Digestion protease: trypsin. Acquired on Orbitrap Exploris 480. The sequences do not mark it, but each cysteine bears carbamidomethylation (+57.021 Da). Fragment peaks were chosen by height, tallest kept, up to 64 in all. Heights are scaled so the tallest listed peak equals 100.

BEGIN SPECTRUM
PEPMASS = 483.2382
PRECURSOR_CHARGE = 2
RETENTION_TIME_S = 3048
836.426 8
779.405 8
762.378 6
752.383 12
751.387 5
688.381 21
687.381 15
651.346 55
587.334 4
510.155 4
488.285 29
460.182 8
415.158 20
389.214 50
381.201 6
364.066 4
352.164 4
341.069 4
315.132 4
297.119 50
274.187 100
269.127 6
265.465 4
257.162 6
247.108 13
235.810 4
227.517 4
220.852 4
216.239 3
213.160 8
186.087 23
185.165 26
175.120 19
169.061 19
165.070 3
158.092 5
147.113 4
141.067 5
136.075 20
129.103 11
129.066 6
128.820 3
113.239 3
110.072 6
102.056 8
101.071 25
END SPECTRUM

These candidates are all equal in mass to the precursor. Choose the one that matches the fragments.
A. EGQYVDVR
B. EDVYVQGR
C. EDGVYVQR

A, sequence EGQYVDVR.

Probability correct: 99%
Peaks accounted for: 101.07 (immonium Q) | 102.06 (a1) | 136.08 (immonium Y) | 158.09 (y1-NH3) | 169.06 (b2-H2O) | 175.12 (y1) | 186.09 (internal-GQ) | 257.16 (y2-NH3) | 274.19 (y2) | 297.12 (b3-H2O) | 315.13 (b3) | 381.20 (y6-H2O++) | 389.21 (y3) | 460.18 (b4-H2O) | 488.29 (y4) | 651.35 (y5) | 762.38 (y6-NH3) | 779.41 (y6) | 836.43 (y7)